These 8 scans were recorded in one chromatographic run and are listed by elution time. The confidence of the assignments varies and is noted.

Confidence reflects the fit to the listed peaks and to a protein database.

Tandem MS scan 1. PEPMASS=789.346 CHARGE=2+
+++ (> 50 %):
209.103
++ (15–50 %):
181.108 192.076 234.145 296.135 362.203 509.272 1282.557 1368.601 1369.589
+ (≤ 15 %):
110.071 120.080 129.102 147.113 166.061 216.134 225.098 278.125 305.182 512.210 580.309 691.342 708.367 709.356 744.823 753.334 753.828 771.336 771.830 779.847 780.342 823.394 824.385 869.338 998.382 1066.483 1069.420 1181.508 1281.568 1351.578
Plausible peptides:
- AHSTDNQDQ(+0.98)AFGASK [low]
- AHSTDN(+0.98)QDQAFGASK [very low]
- AHSTDNQ(+0.98)DQAFGASK [very low]
The doubt is over which residue is modified.
Identified fragments, taking the likeliest candidate: 147.113 = y1, 234.145 = y2, 305.182 = y3, 362.203 = y4, 509.272 = y5, 580.309 = y6, 709.356 = y7, 824.385 = y8, 1066.483 = y10, 1181.508 = y11, 1282.557 = y12, 1369.589 = y13, 753.828 = y14^2, 209.103 = b2, 296.135 = b3, 512.210 = b5, 869.338 = b8, 998.382 = b9, 1069.420 = b10, 129.102 = y1-18, 216.134 = y2-18, 691.342 = y7-18, 1351.578 = y13-18, 744.823 = y14-18^2, 278.125 = b3-18, 181.108 = a2, 780.342 = p-18^2, 225.098 = int HS, 110.071 = H immonium, 120.080 = F immonium

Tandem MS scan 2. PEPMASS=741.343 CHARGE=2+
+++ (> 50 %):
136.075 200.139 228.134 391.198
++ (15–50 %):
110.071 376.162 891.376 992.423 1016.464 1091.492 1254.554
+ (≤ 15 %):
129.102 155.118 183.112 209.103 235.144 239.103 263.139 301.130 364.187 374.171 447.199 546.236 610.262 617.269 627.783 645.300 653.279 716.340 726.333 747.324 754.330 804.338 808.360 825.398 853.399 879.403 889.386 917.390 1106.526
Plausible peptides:
- NLYVTSGHYAHYG [very high]
Identified fragments: 239.103 = y2, 376.162 = y3, 447.199 = y4, 610.262 = y5, 747.324 = y6, 804.338 = y7, 891.376 = y8, 992.423 = y9, 1091.492 = y10, 1254.554 = y11, 627.783 = y11^2, 228.134 = b2, 391.198 = b3, 1106.526 = b10, 200.139 = a2, 209.103 = int AH, 235.144 = int YV-28, 263.139 = int YV, 301.130 = int HY, 364.187 = int YVT, 110.071 = H immonium, 136.075 = Y immonium

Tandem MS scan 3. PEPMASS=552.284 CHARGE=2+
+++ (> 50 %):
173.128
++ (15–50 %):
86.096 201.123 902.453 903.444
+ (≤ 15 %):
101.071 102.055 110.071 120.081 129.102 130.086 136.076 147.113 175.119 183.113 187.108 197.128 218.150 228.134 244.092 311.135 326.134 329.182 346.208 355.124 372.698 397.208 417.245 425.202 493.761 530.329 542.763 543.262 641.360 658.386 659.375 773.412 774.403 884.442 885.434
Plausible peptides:
- SLEDQ(+0.98)LAQAK [low]
- SLEDQLAQAK with an M+1 precursor [very low]
A deamidated peptide is hard to tell from a heavier isotope of the unmodified one.
Identified fragments, taking the likeliest candidate: 147.113 = y1, 218.150 = y2, 346.208 = y3, 417.245 = y4, 530.329 = y5, 659.375 = y6, 774.403 = y7, 903.444 = y8, 201.123 = b2, 129.102 = y1-18, 130.086 = y1-17, 329.182 = y3-17, 885.434 = y8-18, 183.113 = b2-18, 173.128 = a2, 86.096 = L/I immonium, 101.071 = Q immonium, 102.055 = E immonium

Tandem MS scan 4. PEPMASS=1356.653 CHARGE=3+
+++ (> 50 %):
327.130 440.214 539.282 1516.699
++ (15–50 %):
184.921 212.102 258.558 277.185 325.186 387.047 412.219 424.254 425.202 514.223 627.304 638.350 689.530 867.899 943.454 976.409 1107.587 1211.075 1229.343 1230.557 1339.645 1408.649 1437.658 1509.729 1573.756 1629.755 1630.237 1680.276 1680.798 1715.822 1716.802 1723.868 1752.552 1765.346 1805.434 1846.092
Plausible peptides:
- DPNLVVATGGISAGTGSN(+0.98)AQAHAVGHSASSFYVYQQVYDK [very low]
- DPNLVVATGGISAGTGSNAQ(+0.98)AHAVGHSASSFYVYQQVYDK [very low]
The doubt is over which residue is modified.
Identified fragments, taking the likeliest candidate: 425.202 = y3, 943.454 = y7, 1408.649 = y26^2, 1629.755 = y32^2, 1680.276 = y33^2, 1765.346 = y35^2, 327.130 = b3, 440.214 = b4, 539.282 = b5, 638.350 = b6, 412.219 = a4, 212.102 = int PN, 325.186 = int PNL, 424.254 = int PNLV

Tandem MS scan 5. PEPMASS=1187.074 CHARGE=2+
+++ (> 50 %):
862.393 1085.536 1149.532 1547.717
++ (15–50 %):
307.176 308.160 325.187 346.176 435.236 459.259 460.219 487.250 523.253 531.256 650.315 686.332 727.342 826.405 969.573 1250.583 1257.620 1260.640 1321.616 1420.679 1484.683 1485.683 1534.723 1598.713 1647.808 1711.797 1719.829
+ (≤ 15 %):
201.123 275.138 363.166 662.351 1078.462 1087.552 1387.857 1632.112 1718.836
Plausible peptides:
- NPISEWVPISTATDPDYPDQK [high]
Identified fragments: 487.250 = y4, 650.315 = y5, 862.393 = y7, 1078.462 = y9, 1547.717 = y14, 325.187 = b3, 727.342 = b6, 826.405 = b7, 307.176 = b3-18, 308.160 = b3-17, 523.253 = b5-18

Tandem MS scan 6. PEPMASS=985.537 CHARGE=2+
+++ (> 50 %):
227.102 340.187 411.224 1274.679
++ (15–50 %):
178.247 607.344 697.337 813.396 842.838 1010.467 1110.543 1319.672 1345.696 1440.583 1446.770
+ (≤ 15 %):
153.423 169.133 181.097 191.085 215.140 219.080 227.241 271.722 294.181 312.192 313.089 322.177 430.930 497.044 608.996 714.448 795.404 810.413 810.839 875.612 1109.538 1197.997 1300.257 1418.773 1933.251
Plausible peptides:
- (+26.02)-EAIAITAPVSDETAIITTK [low]
Identified fragments: 1274.679 = y12, 1446.770 = y14, 227.102 = b2, 340.187 = b3, 411.224 = b4, 322.177 = b3-18, 607.344 = b6-18, 312.192 = a3, 215.140 = int IT

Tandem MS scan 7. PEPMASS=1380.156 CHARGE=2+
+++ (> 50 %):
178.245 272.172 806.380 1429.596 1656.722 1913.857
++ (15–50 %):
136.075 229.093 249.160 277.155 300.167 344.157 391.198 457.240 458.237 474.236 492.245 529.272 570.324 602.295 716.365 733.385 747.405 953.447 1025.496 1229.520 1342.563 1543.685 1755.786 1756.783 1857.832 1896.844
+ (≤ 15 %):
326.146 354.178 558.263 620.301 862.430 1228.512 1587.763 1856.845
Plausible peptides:
- GGNVATFMTYEGGTFTVYDMEGAVLK with an M+1 precursor [low]
Identified fragments: 747.405 = y7, 862.430 = y8, 1025.496 = y9, 1587.763 = y15, 229.093 = b3, 1896.844 = b18, 136.075 = Y immonium

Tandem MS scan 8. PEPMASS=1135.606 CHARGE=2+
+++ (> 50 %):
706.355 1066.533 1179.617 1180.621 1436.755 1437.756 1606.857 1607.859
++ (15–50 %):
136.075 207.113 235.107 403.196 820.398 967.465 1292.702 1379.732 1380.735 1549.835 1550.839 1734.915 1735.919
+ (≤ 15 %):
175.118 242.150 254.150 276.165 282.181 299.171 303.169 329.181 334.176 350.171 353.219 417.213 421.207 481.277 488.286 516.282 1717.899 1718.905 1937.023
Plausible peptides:
- AYVSLQGLGSIIVFNPTTMTR with an M+2 precursor [very high]
Identified fragments: 175.118 = y1, 276.165 = y2, 706.355 = y6, 820.398 = y7, 967.465 = y8, 1066.533 = y9, 1179.617 = y10, 1292.702 = y11, 1379.732 = y12, 1436.755 = y13, 1549.835 = y14, 1606.857 = y15, 1734.915 = y16, 235.107 = b2, 334.176 = b3, 421.207 = b4, 1717.899 = y16-17, 403.196 = b4-18, 516.282 = b5-18, 207.113 = a2, 242.150 = int LQ, 299.171 = int LQG, 329.181 = int SLQ, 350.171 = int YVS, 136.075 = Y immonium, 1180.621 = y10 iso1, 1380.735 = y12 iso1, 1437.756 = y13 iso1, 1550.839 = y14 iso1, 1607.859 = y15 iso1, 1718.905 = y16-17 iso1, 1735.919 = y16 iso1

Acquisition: Sample from Prevotella intermedia ATCC 25611 = DSM 20706. Experimental condition: strain: ATCC 25611. Enzyme: trypsin. Analysis was carried out on Orbitrap Fusion Lumos.